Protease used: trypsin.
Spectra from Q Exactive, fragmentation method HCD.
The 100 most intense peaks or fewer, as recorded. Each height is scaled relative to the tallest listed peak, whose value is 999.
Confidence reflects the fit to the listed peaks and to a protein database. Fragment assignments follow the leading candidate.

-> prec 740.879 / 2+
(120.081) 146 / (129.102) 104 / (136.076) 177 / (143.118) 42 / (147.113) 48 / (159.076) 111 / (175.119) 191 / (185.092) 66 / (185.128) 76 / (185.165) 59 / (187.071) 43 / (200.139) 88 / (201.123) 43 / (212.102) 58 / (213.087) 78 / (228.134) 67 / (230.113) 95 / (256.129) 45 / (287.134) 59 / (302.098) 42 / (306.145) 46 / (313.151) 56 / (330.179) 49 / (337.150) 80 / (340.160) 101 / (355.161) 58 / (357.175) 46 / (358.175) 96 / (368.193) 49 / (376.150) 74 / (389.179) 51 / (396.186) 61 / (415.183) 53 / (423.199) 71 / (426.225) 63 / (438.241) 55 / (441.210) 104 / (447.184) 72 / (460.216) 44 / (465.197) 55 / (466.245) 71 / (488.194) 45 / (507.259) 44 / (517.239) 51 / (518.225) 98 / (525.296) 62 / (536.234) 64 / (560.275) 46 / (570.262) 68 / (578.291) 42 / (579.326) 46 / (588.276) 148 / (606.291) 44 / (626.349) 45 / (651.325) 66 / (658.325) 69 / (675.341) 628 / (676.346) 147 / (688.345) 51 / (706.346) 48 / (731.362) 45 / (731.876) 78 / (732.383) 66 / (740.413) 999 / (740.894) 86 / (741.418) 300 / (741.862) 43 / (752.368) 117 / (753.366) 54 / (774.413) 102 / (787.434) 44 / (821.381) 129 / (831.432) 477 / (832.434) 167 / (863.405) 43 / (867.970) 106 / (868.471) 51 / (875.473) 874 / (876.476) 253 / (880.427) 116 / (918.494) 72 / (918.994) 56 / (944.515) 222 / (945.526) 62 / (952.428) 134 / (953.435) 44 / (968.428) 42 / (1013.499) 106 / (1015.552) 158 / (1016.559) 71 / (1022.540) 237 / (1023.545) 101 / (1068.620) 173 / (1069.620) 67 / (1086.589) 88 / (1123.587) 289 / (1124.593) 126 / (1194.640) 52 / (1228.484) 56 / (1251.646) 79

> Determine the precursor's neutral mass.
1479.743 Da [(m/z − 1.00728) × 2].

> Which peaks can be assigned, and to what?
875.473 -> y7 | 1123.587 -> y9 | 876.476 -> y7 isotope | 1022.540 -> y8 | 175.119 -> y1 | 136.076 -> imm Y | 588.276 -> b7-H2O | 120.081 -> imm F | 1124.593 -> y9 isotope | 159.076 -> b2 | 441.210 -> b6-H2O | 1023.545 -> y8 isotope | 340.160 -> b5-H2O | 358.175 -> b5 | 230.113 -> b3 | 1251.646 -> y11 | 731.876 -> precursor-H2O 2+ | 466.245 -> y3 | 732.383 -> precursor-H2O 2+ isotope | 287.134 -> b4 | 212.102 -> b3-H2O | 438.241 -> y7 2+ | 330.179 -> a5 | 579.326 -> y4 | 606.291 -> b7 | 578.291 -> a7

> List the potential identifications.
* TGAGATFPAQIYQR (confidence 99%)

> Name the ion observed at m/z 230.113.
m/z 230.113 is b3: the first 3 residues (TGA), charge 1+.

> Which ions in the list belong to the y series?
y1, y3, y4, y7, y8, y9 and y11.

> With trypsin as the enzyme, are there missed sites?
No site was missed.